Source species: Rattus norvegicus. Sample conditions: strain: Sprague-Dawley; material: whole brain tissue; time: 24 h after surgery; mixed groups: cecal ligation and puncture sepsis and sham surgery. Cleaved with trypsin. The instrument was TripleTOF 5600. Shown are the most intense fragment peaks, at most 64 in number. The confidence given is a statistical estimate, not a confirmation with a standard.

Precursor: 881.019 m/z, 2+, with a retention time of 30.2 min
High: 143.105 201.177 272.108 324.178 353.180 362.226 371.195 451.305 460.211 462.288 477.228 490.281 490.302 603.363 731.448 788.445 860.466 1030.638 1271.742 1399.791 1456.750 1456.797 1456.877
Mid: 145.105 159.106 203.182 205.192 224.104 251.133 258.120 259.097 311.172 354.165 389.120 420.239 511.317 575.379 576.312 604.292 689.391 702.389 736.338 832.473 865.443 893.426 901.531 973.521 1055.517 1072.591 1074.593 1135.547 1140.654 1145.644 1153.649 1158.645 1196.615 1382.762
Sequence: [+304.2054]-GQIQEIVLVGGSTR
Match probability: 99%
Mods: an iTRAQ 8-plex tag on the N-terminus | Calculated mass: 1760.0099 Da | Protein: Heat shock-related 70 kDa protein 2 (Hspa2, P14659) | Organism: Rattus norvegicus
Peak assignments:
internal IQE-H2O: 353.180
internal IQE: 371.195
y5-NH3: 460.211
b2: 490.302
a3: 575.379
y6: 576.312
y7: 689.391
b4: 731.448
b5: 860.466
y9: 901.531
y11-H2O: 1140.654
y11: 1158.645
y12: 1271.742
y13-NH3: 1382.762
y13: 1399.791